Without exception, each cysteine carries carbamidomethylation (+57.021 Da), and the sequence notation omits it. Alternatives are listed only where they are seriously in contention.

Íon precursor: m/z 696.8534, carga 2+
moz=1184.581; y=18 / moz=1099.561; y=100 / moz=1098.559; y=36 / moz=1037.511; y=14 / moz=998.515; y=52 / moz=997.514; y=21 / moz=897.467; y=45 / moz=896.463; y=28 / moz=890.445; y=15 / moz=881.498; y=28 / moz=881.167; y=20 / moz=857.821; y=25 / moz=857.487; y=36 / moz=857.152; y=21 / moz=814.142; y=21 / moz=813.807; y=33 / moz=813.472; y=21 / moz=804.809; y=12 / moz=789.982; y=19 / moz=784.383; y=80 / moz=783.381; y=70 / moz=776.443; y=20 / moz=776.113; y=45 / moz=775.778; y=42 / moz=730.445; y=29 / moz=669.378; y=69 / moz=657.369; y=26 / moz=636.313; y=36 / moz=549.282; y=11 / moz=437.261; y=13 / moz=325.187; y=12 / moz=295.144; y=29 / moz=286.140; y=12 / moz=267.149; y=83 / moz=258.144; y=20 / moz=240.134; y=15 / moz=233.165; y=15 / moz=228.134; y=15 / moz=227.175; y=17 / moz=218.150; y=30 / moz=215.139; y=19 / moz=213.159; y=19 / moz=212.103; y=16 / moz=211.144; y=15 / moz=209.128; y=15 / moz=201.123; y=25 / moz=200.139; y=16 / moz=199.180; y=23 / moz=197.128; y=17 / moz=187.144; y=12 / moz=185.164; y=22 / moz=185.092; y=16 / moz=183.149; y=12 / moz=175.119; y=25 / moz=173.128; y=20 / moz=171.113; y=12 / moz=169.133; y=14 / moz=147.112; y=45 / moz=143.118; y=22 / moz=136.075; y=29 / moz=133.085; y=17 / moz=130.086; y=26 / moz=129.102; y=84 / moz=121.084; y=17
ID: FFTTLFSCLTR 0.99
Mods: only the fixed ones; Calculated mass: 1391.6908 Da; Precursor error: +1.1 ppm; Explained intensity: 19%; Backbone bonds with an ion: 7 of 10; Taxon: Drosophila melanogaster; Neutral mass: 1391.692 Da; Order taken from the database: C8-T10
What each peak is: y1 = 175.119, a2 = 267.149, b2 = 295.144, y4 = 549.282, y5 = 636.313, y6 = 783.381, y7 = 896.463, y8 = 997.514, y9 = 1098.559

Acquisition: Sample: Drosophila melanogaster. Experimental condition: material: ovary; genotype: transgenic Zucchini-TurboID; treatment: bait: Zucchini-TurboID; extract: streptavidin-enriched biotinylated peptides. The digest was prepared with trypsin. The instrument in this experiment was Orbitrap Eclipse; ions were fragmented by HCD.